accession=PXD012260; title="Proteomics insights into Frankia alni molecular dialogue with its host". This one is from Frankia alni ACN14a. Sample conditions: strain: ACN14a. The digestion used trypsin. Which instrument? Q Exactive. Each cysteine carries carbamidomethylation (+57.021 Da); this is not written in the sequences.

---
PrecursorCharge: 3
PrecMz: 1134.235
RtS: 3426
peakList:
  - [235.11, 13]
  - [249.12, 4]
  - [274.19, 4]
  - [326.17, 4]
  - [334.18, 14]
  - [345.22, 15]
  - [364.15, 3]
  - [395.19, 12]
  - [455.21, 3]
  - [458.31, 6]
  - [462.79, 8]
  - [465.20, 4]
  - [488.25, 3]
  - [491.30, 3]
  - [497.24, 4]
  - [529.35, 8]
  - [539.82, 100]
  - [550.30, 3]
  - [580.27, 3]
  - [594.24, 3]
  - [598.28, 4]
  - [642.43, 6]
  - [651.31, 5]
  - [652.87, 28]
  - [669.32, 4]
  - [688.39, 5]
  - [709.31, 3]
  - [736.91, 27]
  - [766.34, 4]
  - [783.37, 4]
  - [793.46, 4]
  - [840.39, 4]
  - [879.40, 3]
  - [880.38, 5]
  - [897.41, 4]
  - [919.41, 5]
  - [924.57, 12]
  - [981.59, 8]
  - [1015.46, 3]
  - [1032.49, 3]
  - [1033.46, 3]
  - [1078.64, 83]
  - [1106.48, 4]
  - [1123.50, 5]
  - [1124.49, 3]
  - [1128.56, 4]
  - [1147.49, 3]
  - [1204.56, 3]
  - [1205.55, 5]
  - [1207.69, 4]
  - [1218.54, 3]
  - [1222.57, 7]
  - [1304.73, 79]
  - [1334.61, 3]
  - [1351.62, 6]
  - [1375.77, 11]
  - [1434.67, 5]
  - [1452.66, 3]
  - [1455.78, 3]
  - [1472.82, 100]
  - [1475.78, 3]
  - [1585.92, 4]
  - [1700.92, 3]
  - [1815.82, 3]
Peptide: AYVYTANGGPEVETFTDLPAPEPGPGQLAIAVR
Confidence: 0.99
Could also be: none
Mods: none | Bonds covered: 26 of 32 | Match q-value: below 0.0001 | Source protein: Zinc-binding NADP-dependent dehydrogenase (FRAAL4847, Q0RGA1) | Location: 11-43 | Organism: Frankia alni | Residues the ladder does not order: A1-Y2, P10-E11, F15-T16, P25-Q27, V32-R33
Assignments:
235.11 b2
249.12 int TF
274.19 y2
326.17 int PEV
334.18 b3
345.22 y3
364.15 int FTD
395.19 int PAPE
455.21 int PEVE
458.31 y4
462.79 y9 2+
465.20 int TFTD
491.30 y10 2+
497.24 b4
529.35 y5
539.82 y11 2+
550.30 int PGPGQL
580.27 b5-H2O
598.28 b5
642.43 y6
651.31 b6-H2O
652.87 y13 2+
669.32 b6
688.39 y14 2+
736.91 y15 2+
766.34 b7-NH3
783.37 b7
793.46 y16 2+
840.39 b8
879.40 b9-H2O
880.38 b9-NH3
897.41 b9
924.57 y9
981.59 y10
1078.64 y11
1106.48 b11-NH3
1123.50 b11
1128.56 precursor-NH3 3+
1204.56 b12-H2O
1205.55 b12-NH3
1207.69 y12
1222.57 b12
1304.73 y13
1351.62 b13
1375.77 y14
1434.67 b14-H2O
1452.66 b14
1472.82 y15
1585.92 y16
1700.92 y17
1815.82 b17